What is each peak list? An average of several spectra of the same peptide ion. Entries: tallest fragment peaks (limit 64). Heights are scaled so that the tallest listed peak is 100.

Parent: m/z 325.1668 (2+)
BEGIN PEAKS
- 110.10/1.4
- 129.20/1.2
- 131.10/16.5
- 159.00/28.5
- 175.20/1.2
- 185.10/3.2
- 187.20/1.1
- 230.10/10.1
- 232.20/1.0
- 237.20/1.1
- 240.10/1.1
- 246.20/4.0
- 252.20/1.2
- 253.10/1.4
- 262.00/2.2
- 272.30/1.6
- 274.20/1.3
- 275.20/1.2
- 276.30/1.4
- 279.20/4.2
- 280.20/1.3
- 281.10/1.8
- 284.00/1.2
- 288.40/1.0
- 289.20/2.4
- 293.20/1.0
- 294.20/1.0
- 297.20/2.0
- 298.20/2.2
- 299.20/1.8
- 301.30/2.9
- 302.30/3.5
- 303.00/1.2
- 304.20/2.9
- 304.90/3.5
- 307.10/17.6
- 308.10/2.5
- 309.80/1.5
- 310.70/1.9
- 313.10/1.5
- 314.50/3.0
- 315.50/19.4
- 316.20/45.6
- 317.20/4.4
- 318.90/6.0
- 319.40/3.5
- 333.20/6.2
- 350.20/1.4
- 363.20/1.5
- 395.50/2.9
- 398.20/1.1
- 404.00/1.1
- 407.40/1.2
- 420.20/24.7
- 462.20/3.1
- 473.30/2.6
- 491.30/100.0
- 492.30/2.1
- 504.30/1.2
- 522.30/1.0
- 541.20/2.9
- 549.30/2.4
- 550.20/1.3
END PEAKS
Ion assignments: 246.20 [y2], 333.20 [y3], 420.20 [y4], 491.30 [y5], 159.00 [b2], 230.10 [b3], 473.30 [y5-H2O], 131.10 [a2], 289.20 [a4], 316.20 [precursor-H2O++], 492.30 [y5 13C]
Match: SAASSAR
Certainty: confident, 98%
PTMs: none; Explained intensity: 64%; Bonds covered: 4 of 6; Stretches of unproven order: S1-A2, A6-R7

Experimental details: The sample was sourced from Schizosaccharomyces pombe. Fragmentation by CID. Fragments were measured at unit resolution, so match them within 0.5 m/z.